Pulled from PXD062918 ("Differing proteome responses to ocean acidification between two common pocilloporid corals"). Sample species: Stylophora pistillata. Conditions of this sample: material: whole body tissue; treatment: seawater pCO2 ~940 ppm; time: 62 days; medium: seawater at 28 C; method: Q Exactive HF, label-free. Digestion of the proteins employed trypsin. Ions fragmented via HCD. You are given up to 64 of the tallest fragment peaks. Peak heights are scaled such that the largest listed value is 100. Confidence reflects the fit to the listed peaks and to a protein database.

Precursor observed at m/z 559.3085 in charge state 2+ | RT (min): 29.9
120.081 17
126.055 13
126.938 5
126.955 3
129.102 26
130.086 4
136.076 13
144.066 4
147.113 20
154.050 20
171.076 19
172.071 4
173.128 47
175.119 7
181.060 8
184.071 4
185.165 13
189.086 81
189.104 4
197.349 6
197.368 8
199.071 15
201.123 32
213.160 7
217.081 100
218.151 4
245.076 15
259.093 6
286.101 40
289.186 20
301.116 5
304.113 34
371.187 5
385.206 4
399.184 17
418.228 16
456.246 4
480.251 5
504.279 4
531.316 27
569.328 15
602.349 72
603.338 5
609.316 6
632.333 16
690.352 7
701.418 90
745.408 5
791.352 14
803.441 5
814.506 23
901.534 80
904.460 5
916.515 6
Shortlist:
1. SESLVALEAAK (firm)
Modified residues: none
Elemental formula: C48H84N12O18
Precursor error: -0.2 ppm
Explained intensity: 70%
Taxon: Stylophora pistillata
Neutral mass: 1116.602 Da
Annotation:
m/z 129.102: y1-18
m/z 130.086: y1-17
m/z 147.113: y1
m/z 185.165: internal-LV-28
m/z 189.086: a2
m/z 199.071: b2-18
m/z 201.123: y2-17
m/z 213.160: internal-LV
m/z 217.081: b2
m/z 218.151: y2
m/z 286.101: b3-18
m/z 289.186: y3
m/z 304.113: b3
m/z 385.206: internal-ALEA
m/z 399.184: b4-18
m/z 418.228: y4
m/z 531.316: y5
m/z 602.349: y6
m/z 701.418: y7
m/z 814.506: y8
m/z 901.534: y9